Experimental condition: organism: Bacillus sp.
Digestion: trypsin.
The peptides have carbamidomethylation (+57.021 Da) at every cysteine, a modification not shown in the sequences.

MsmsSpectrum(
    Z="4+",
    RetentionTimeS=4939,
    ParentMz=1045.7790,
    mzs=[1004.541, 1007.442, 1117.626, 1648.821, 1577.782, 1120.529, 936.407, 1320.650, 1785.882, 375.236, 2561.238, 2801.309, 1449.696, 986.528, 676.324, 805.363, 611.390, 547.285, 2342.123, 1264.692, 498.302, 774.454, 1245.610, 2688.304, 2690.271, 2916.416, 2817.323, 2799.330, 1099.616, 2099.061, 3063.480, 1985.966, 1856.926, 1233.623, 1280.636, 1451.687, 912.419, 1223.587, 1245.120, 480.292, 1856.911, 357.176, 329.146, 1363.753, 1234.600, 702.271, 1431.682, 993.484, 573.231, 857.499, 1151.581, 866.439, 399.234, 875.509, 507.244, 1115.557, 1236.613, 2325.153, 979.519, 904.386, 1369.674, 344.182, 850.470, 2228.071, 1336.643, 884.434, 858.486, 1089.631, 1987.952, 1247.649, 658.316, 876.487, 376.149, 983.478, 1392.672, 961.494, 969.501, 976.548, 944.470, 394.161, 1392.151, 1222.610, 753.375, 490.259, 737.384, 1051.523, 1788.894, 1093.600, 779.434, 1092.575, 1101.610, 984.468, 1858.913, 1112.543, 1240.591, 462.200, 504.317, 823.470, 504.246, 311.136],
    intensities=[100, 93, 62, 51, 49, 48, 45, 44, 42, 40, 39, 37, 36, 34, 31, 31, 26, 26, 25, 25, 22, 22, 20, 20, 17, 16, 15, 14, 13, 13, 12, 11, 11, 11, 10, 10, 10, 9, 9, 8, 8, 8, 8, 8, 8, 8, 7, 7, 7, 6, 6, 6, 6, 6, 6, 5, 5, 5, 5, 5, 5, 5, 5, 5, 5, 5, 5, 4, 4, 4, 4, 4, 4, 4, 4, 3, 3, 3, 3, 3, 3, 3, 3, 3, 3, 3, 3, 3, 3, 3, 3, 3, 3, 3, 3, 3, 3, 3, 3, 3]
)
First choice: AAQKVLYTEIFVQEAFNEIEAHAKESLIAMEEGDSLR
Certainty: 0.99
Competing matches: none
PTMs: none; Formula: C185H291N47O61S; Bonds covered: 30 of 36; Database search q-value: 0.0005
Marked peaks: 311.14 internal QEA-H2O | 329.15 internal QEA | 344.18 internal TEI | 357.18 internal VQE | 375.24 y3 | 376.15 internal YTE-H2O | 394.16 internal YTE | 399.23 b4 | 462.20 internal EAFN | 480.29 b5-H2O | 490.26 y4 | 498.30 b5 | 504.25 internal FVQE | 504.32 internal KVLY | 507.24 internal LYTE | 547.29 y5 | 611.39 b6 | 658.32 y6-H2O | 676.32 y6 | 774.45 b7 | 805.36 y7 | 857.50 b8-H2O | 858.49 b8-NH3 | 875.51 b8 | 884.43 y16-H2O++ | 936.41 y8 | 976.55 a9 | 984.47 y18-H2O++ | 986.53 b9-H2O | 993.48 y18++ | 1004.54 b9 | 1007.44 y9 | 1089.63 a10 | 1099.62 b10-H2O | 1117.63 b10 | 1120.53 y10 | 1233.62 y11 | 1236.61 y22-NH3++ | 1245.12 y22++ | 1247.65 b11-NH3 | 1264.69 b11 | 1280.64 y23++ | 1320.65 y12 | 1336.64 y24-NH3++ | 1363.75 b12 | 1431.68 y13-H2O | 1449.70 y13 | 1577.78 y14 | 1648.82 y15 | 1785.88 y16 | 1856.91 y17 | 1985.97 y18 | 2099.06 y19 | 2228.07 y20 | 2342.12 y21 | 2799.33 y25-H2O | 2817.32 y25 | 2916.42 y26 | 3063.48 y27